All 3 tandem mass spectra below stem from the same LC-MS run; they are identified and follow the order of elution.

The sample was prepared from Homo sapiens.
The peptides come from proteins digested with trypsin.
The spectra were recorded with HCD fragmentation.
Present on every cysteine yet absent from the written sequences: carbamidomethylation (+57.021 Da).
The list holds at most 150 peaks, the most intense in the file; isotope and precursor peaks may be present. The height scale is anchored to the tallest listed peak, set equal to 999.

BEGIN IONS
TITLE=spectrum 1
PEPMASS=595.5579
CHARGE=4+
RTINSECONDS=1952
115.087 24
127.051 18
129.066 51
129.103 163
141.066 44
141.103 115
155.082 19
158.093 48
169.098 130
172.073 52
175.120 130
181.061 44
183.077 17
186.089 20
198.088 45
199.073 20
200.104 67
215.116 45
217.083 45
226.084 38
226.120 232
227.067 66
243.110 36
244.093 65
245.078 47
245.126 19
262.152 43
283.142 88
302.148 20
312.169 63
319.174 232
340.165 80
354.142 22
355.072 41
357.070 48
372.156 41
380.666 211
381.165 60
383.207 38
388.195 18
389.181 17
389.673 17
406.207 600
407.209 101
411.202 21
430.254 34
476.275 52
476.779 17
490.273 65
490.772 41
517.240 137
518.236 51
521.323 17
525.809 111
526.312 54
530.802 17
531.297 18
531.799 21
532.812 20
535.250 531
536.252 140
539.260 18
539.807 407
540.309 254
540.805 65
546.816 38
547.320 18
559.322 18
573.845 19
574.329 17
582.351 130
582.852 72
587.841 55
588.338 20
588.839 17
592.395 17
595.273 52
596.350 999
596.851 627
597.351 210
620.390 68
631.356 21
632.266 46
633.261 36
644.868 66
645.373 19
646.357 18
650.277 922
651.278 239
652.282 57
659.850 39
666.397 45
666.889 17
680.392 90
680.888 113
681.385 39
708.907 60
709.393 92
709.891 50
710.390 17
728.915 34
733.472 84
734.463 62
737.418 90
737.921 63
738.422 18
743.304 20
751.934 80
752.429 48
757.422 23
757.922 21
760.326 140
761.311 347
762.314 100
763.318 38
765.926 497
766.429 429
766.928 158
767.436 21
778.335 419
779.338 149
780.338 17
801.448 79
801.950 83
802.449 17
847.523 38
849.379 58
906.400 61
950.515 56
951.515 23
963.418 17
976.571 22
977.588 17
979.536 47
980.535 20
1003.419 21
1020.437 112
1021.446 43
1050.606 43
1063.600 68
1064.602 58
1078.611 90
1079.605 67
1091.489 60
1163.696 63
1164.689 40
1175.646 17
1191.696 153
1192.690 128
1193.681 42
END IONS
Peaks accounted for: 175.120 = y1, 262.152 = y2, 319.174 = y3, 406.207 = y4, 535.250 = y5, 650.277 = y6, 778.335 = y7, 389.673 = y7²⁺, 849.379 = y8, 906.400 = y9, 963.418 = y10, 1020.437 = y11, 1091.489 = y12, 979.536 = b9, 490.273 = b9²⁺, 1078.611 = b10, 539.807 = b10²⁺, 1191.696 = b11, 644.868 = b12²⁺, 430.254 = b12³⁺, 680.392 = b13²⁺, 708.907 = b14²⁺, 737.418 = b15²⁺, 765.926 = b16²⁺, 801.448 = b17²⁺, 158.093 = y1-NH3, 245.126 = y2-NH3, 302.148 = y3-NH3, 388.195 = y4-H2O, 389.181 = y4-NH3, 517.240 = y5-H2O, 632.266 = y6-H2O, 760.326 = y7-H2O, 761.311 = y7-NH3, 380.666 = y7-H2O²⁺, 1003.419 = y11-NH3, 530.802 = b10-H2O²⁺, 531.297 = b10-NH3²⁺, 587.841 = b11-NH3²⁺, 757.422 = b16-NH3²⁺, 1050.606 = a10, 1163.696 = a11, 129.066 = int(AG), 141.103 = int(PA-CO), 155.082 = int(GP), 169.098 = int(PA), 172.073 = int(GGG), 186.089 = int(AGG), 199.073 = int(SE-H2O), 200.104 = int(AQ), 217.083 = int(SE), 226.084 = int(EN-H2O), 226.120 = int(PAG), 227.067 = int(DE-H2O), 243.110 = int(AGGG), 244.093 = int(EN), 245.078 = int(DE), 283.142 = int(PAGG), 340.165 = int(PAGGG), 372.156 = int(GAQD), 411.202 = int(PAGGGA), 521.323 = int(PRGPL), 620.390 = int(PRGPLV), 381.165 = y7-H2O²⁺ M+1, 407.209 = y4 M+1, 490.772 = b9²⁺ M+1, 531.799 = b10-NH3²⁺ M+1, 536.252 = y5 M+1, 540.309 = b10²⁺ M+1, 588.338 = b11-NH3²⁺ M+1, 588.839 = b11-NH3²⁺ M+2, 645.373 = b12²⁺ M+1, 651.278 = y6 M+1, 652.282 = y6 M+2, 680.888 = b13²⁺ M+1, 681.385 = b13²⁺ M+2, 737.921 = b15²⁺ M+1, 738.422 = b15²⁺ M+2, 757.922 = b16-NH3²⁺ M+1, 762.314 = y7-NH3 M+1, 763.318 = y7-NH3 M+2, 766.429 = b16²⁺ M+1, 766.928 = b16²⁺ M+2, 767.436 = b16²⁺ M+3, 779.338 = y7 M+1, 780.338 = y7 M+2, 801.950 = b17²⁺ M+1, 802.449 = b17²⁺ M+2, 980.535 = b9 M+1, 1021.446 = y11 M+1, 1164.689 = a11 M+1, 1192.690 = b11 M+1
Top candidate: KSENPRGPLVLPAGGGAQDESGSR
Probability: 99%
Also possible: none
Modifications: none
Formula: C98H163N33O36
Monoisotopic mass: 2378.1938 Da
Precursor error: +3.6 ppm
Cleavages seen: 15 of 23

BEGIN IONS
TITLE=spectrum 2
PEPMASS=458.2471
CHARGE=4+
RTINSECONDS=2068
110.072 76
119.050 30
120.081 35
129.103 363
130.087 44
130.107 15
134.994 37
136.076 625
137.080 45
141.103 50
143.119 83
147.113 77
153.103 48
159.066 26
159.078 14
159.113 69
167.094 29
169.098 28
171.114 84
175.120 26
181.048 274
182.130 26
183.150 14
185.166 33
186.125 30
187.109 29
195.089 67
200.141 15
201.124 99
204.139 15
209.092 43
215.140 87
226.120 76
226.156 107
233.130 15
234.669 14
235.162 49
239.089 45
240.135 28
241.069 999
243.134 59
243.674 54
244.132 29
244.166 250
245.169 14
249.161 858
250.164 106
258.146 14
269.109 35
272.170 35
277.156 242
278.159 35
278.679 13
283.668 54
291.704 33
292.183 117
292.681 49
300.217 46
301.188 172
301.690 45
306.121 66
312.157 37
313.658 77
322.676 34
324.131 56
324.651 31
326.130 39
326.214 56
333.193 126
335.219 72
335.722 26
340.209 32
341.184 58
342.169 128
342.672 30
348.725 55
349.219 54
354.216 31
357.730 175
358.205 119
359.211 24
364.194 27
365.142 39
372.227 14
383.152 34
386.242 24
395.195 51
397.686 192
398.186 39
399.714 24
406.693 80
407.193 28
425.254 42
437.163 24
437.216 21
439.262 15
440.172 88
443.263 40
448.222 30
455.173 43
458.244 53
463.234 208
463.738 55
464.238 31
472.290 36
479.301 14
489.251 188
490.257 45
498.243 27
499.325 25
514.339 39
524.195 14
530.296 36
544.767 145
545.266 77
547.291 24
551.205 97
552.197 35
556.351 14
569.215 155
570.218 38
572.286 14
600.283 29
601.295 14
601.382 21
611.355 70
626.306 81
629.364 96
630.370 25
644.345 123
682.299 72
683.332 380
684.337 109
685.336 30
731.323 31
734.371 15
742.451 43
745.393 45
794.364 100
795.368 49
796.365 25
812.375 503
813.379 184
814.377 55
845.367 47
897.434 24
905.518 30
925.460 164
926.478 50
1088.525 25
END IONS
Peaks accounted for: 147.113 = y1, 244.166 = y2, 489.251 = y4, 626.306 = y5, 313.658 = y5²⁺, 683.332 = y6, 342.169 = y6²⁺, 812.375 = y7, 406.693 = y7²⁺, 925.460 = y8, 463.234 = y8²⁺, 1088.525 = y9, 544.767 = y9²⁺, 244.132 = b2, 372.227 = b3, 443.263 = b4, 530.296 = b5, 629.364 = b6, 742.451 = b7, 905.518 = b8, 340.209 = b9³⁺, 129.103 = y1-H2O, 130.087 = y1-NH3, 226.156 = y2-H2O, 341.184 = y3-NH3, 794.364 = y7-H2O, 397.686 = y7-H2O²⁺, 226.120 = b2-H2O, 354.216 = b3-H2O, 425.254 = b4-H2O, 611.355 = b6-H2O, 458.244 = parent⁴⁺, 240.135 = int(ASV-H2O), 258.146 = int(ASV), 306.121 = int(EGH-H2O), 324.131 = int(EGH), 326.130 = int(GHM), 383.152 = int(HMN), 386.242 = int(KASV), 437.216 = int(IEGH), 440.172 = int(GHMN), 455.173 = int(EGHM), 110.072 = imm H, 136.076 = imm Y, 130.107 = y1-H2O M+1, 137.080 = imm Y M+1, 245.169 = y2 M+1, 342.672 = y6²⁺ M+1, 398.186 = y7-H2O²⁺ M+1, 407.193 = y7²⁺ M+1, 463.738 = y8²⁺ M+1, 464.238 = y8²⁺ M+2, 490.257 = y4 M+1, 545.266 = y9²⁺ M+1, 630.370 = b6 M+1, 684.337 = y6 M+1, 685.336 = y6 M+2, 795.368 = y7-H2O M+1, 796.365 = y7-H2O M+2, 813.379 = y7 M+1, 814.377 = y7 M+2
Top candidate: DKKASVLYIEGHMNPK
Probability: 99%
Also possible: none
Modifications: none
Formula: C81H132N22O24S
Monoisotopic mass: 1828.9506 Da
Precursor error: +4.8 ppm
Cleavages seen: 13 of 15

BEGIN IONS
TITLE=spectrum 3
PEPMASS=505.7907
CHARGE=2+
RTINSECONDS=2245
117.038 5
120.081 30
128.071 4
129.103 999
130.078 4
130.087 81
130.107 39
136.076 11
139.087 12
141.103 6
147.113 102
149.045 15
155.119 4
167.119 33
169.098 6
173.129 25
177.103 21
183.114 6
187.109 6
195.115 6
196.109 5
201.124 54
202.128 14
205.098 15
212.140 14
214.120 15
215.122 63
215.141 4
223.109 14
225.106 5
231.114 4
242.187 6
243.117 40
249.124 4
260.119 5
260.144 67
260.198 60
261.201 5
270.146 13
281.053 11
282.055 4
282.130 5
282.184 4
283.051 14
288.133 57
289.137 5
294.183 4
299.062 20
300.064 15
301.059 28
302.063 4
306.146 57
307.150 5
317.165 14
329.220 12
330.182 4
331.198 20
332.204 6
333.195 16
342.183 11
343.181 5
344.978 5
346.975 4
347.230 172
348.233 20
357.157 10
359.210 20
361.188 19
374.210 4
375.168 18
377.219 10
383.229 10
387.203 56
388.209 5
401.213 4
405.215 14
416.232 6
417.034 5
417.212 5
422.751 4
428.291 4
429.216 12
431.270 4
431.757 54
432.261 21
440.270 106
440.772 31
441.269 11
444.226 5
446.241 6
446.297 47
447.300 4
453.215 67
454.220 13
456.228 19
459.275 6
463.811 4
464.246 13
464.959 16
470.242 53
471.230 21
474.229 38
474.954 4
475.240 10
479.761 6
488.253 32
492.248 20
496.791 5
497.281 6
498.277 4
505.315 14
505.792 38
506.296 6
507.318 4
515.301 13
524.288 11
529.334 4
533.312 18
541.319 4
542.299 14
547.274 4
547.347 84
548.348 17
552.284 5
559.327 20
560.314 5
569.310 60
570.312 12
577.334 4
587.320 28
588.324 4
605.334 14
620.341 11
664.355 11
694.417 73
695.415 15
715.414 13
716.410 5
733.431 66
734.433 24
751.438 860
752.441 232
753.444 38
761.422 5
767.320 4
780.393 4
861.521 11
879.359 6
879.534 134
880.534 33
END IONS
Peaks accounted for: 147.113 = y1, 260.198 = y2, 347.230 = y3, 446.297 = y4, 547.347 = y5, 694.417 = y6, 751.438 = y7, 879.534 = y8, 440.270 = y8²⁺, 260.144 = b2, 317.165 = b3, 664.355 = b6, 129.103 = y1-H2O, 130.087 = y1-NH3, 242.187 = y2-H2O, 329.220 = y3-H2O, 428.291 = y4-H2O, 215.141 = y4-NH3²⁺, 529.334 = y5-H2O, 733.431 = y7-H2O, 861.521 = y8-H2O, 431.757 = y8-NH3²⁺, 243.117 = b2-NH3, 547.274 = b5-H2O, 496.791 = parent-H2O²⁺, 497.281 = parent-NH3²⁺, 505.792 = parent²⁺, 169.098 = int(VS-H2O), 173.129 = int(TV-CO), 177.103 = int(GF-CO), 183.114 = int(TV-H2O), 187.109 = int(VS), 201.124 = int(TV), 205.098 = int(GF), 231.114 = int(FT-H2O), 249.124 = int(FT), 288.133 = int(GFT-H2O), 306.146 = int(GFT), 333.195 = int(KGF), 405.215 = int(GFTV), 120.081 = imm F, 130.107 = y1-H2O M+1, 202.128 = int(TV) M+1, 261.201 = y2 M+1, 289.137 = int(GFT-H2O) M+1, 307.150 = int(GFT) M+1, 348.233 = y3 M+1, 432.261 = y8-NH3²⁺ M+1, 440.772 = y8²⁺ M+1, 441.269 = y8²⁺ M+2, 447.300 = y4 M+1, 506.296 = parent²⁺ M+1, 548.348 = y5 M+1, 695.415 = y6 M+1, 734.433 = y7-H2O M+1, 752.441 = y7 M+1, 753.444 = y7 M+2, 880.534 = y8 M+1
Top candidate: MKGFTVSLK
Probability: 99%
Also possible: none
Modifications: none
Formula: C46H79N11O12S
Monoisotopic mass: 1009.5630 Da
Precursor error: +3.8 ppm
Cleavages seen: 8 of 8